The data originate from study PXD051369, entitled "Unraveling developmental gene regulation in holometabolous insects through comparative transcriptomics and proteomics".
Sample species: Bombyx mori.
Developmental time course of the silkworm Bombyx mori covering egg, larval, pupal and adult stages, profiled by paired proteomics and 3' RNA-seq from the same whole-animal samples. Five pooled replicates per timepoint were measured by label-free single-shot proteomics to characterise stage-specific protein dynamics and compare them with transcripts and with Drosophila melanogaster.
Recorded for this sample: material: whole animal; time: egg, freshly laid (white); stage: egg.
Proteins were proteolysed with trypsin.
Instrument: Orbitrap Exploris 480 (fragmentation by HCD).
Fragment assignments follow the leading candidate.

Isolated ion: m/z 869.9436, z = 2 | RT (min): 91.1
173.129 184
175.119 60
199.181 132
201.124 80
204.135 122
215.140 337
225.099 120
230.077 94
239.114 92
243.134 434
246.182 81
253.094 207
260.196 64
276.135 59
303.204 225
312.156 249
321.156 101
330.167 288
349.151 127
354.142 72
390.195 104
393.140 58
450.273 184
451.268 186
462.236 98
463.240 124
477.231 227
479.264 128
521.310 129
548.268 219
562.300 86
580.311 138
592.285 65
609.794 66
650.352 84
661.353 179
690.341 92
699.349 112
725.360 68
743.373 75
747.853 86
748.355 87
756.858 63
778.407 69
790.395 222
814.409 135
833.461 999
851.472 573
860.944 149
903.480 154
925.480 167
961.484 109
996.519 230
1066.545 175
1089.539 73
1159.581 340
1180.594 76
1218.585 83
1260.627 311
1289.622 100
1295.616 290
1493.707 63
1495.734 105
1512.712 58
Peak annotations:
246.182 → y2 +VK
303.204 → y3 +G
450.273 → y4 +F
521.310 → y5 +A
650.352 → y6 +E
778.407 → y7 +Q
925.480 → y8 +F
463.240 → y8^2
996.519 → y9 +A
1159.581 → y10 +Y
1260.627 → y11 +T
699.349 → y12^2 +H
1512.712 → y13 +D
756.858 → y13^2
479.264 → b4
580.311 → b5 +T
743.373 → b6 +Y
814.409 → b7 +A
961.484 → b8 +F
1089.539 → b9 +Q
1218.585 → b10 +E
609.794 → b10^2
1289.622 → b11 +A
1493.707 → b13 +FG
690.341 → y12-H2O^2
747.853 → y13-H2O^2
748.355 → y13-NH3^2
562.300 → b5-H2O
725.360 → b6-H2O
199.181 → a2
451.268 → a4
860.944 → p-H2O^2
276.135 → int. AFG
354.142 → int. DHT
Top candidate: LLDHTYAFQEAFGVK [secure, 99%]
PTMs: none; Elemental formula: C82H119N19O23; Error: +0.0 ppm; Explained intensity: 41%; Cleavages seen: 12 of 14; Organism: Bombyx mori; Residues whose order the peaks leave open: V14-K15